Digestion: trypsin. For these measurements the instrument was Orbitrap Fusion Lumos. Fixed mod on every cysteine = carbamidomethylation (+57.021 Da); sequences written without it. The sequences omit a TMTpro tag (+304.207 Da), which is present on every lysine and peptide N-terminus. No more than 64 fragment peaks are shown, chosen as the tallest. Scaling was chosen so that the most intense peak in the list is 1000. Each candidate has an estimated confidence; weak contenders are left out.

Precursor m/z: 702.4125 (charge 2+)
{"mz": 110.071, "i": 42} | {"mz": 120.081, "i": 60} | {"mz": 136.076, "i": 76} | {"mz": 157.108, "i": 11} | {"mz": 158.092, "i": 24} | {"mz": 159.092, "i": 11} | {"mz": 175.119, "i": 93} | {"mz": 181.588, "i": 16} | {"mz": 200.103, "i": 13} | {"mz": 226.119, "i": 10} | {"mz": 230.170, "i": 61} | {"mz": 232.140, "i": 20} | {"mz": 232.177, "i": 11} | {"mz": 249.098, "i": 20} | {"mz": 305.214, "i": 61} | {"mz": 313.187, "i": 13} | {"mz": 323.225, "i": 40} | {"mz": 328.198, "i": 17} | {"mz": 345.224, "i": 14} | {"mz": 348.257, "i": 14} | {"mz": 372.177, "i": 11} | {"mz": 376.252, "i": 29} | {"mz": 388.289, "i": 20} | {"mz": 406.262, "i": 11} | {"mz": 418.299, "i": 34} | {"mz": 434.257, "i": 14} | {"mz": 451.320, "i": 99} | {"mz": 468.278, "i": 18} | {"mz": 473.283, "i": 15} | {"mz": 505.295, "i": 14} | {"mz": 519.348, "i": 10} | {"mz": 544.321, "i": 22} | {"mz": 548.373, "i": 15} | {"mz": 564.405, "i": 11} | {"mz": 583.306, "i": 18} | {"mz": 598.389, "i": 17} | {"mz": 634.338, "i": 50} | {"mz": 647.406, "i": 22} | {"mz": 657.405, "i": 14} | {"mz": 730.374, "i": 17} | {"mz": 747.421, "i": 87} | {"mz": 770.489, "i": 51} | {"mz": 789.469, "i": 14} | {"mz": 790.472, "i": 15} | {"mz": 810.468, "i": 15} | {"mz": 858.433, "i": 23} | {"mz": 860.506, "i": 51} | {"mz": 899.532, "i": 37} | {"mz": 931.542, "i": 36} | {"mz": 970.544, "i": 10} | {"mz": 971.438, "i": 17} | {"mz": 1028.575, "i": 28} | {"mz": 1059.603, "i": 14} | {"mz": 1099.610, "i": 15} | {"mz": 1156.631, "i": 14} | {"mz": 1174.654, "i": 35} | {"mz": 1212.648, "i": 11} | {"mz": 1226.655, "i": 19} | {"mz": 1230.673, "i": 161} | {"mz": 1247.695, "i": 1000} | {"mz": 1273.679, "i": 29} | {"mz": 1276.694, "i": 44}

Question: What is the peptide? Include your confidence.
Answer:
* AEELLAQLGR | 99%

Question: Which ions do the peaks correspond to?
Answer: y1 = 175.12, y2 = 232.14, y3 = 345.22, y4 = 473.28, y5 = 544.32, y6 = 657.41, y7 = 770.49, y8 = 899.53, y9 = 1028.58, b1 = 376.25, b2 = 505.30, b3 = 634.34, b4 = 747.42, b5 = 860.51, b6 = 931.54, b7 = 1059.60, y1-H2O = 157.11, y1-NH3 = 158.09, y3-NH3 = 328.20, a1 = 348.26, LAQ internal = 313.19, EEL internal = 372.18, intact tag = 305.21

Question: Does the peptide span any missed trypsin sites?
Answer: No.

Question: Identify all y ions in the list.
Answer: y1, y2, y3, y4, y5, y6, y7, y8 and y9.

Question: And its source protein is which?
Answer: Myosin-14 (Myh14, Q6URW6), residues 1099 to 1108.

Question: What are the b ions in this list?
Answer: b1, b2, b3, b4, b5, b6 and b7.